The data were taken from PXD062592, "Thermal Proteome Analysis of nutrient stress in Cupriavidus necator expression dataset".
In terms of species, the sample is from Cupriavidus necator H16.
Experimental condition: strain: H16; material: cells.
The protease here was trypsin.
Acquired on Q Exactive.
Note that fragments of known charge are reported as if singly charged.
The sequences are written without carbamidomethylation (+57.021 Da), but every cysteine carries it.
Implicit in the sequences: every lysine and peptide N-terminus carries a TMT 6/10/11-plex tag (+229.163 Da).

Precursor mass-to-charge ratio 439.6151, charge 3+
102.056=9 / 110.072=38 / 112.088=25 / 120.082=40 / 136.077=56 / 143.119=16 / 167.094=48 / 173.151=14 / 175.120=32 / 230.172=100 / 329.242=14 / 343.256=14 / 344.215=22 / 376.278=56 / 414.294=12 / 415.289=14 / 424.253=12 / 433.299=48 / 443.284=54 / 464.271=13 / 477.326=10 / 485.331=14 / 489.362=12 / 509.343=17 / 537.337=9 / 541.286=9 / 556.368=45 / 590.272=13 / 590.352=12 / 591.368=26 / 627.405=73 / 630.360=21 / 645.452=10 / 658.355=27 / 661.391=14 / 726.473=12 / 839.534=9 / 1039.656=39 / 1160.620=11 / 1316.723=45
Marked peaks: 230.172 is intact tag | 627.405 is b4 | 376.278 is y1 | 443.284 is b2 | 433.299 is y2 | 556.368 is b3 | 591.368 is y4 | 344.215 is b1 | 415.289 is a2 | 726.473 is b5
Peptide call: NVIAVASGK (99%)
Mods: only the fixed ones | Calculated monoisotopic mass: 1315.8229 Da | Cleavages seen: 7 of 8